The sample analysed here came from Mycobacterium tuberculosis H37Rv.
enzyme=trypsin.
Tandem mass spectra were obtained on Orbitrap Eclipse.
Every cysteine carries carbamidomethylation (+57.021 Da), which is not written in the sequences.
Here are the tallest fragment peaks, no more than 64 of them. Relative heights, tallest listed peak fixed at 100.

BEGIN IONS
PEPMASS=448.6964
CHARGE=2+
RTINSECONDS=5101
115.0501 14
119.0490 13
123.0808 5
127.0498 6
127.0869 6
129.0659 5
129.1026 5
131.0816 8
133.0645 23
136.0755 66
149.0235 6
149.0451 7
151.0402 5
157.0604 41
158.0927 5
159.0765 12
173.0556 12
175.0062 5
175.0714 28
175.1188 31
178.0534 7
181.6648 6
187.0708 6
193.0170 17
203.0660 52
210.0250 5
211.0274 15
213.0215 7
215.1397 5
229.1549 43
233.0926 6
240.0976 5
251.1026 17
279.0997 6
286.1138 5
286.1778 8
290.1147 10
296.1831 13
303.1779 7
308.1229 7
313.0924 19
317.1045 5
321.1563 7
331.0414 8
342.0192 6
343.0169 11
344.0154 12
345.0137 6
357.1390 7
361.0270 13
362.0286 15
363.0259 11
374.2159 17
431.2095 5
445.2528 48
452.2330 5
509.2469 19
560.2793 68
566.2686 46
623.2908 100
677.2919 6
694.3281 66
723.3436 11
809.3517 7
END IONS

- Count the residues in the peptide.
  Number of residues: 9.

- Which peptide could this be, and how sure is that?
  SDAGGGNYR - near certain

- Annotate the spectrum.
  623.2908 y6+, 136.0755 Y immonium, 694.3281 y7+, 203.0660 b2+, 566.2686 y5+, 175.1188 y1+, 175.0714 a2+, 509.2469 y4+, 115.0501 int GG, 159.0765 int DA-CO, 809.3517 y8+, 321.1563 y2-NH3+, 187.0708 int DA, 129.0659 int AG, 158.0927 y1-NH3+, 286.1138 int GGGN

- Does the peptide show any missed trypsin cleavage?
  Zero.

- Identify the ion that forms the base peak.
  Peak m/z 623.2908 -> y6+: the last 6 residues (GGGNYR), charge 1+.

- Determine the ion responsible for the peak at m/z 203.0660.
  m/z 203.0660 is b2+: the first 2 residues (SD), charge 1+.

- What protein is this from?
  Translation initiation factor IF-2 (infB, P9WKK1), residues 225 to 233.